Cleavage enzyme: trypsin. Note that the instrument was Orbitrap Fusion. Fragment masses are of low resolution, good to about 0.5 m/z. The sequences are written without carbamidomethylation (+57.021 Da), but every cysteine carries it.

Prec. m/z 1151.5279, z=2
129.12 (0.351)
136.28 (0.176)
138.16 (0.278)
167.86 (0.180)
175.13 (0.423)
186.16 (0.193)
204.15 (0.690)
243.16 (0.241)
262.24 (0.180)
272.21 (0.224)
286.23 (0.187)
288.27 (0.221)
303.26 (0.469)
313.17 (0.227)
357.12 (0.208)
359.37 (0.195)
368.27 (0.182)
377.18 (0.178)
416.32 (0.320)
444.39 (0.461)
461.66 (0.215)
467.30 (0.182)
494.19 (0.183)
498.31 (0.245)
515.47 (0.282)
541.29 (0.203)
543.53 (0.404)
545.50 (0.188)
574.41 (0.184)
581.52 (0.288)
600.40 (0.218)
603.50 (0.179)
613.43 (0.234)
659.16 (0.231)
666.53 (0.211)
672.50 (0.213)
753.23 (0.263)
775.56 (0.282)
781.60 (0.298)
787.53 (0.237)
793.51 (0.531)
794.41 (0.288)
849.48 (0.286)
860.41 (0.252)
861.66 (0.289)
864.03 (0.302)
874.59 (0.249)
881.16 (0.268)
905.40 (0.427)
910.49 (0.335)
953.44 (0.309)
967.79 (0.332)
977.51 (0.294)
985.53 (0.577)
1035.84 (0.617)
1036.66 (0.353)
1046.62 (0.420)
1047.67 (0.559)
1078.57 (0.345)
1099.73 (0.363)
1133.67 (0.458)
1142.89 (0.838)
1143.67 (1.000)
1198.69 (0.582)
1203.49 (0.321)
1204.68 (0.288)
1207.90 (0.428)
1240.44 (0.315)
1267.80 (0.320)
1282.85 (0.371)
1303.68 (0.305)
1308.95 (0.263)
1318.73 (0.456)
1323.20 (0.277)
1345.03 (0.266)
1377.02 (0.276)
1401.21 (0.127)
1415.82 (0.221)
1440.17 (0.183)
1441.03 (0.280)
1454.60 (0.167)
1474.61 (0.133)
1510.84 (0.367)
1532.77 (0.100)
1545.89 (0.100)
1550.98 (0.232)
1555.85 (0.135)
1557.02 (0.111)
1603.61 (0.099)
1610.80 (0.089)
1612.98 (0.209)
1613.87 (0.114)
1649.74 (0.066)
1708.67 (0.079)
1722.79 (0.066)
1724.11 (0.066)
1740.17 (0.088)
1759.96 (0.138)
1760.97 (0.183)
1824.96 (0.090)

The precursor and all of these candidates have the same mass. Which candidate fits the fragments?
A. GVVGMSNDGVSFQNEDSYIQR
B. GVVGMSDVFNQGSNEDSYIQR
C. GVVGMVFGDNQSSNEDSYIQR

C. Match counts for b and y ions: 9 for A, 9 for B and 15 for C.

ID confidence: very high
Fragment matches: parent-H2O(2+) = 1142.89 | y10 = 1198.69 | y2 = 303.26 | b5 = 444.39 | y1 = 175.13 | b6 = 543.53 | a2 = 129.12 | y7 = 910.49 | y3 = 416.32 | y6 = 781.60 | a6 = 515.47 | b4 = 313.17 | b7-H2O = 672.50 | y5 = 666.53 | y14 = 1612.98 | y2-NH3 = 286.23 | y15 isotope = 1760.97 | Y immonium = 136.28 | y15 = 1759.96 | y13 = 1555.85 | y14 isotope = 1613.87 | y13 isotope = 1557.02 | b17 = 1724.11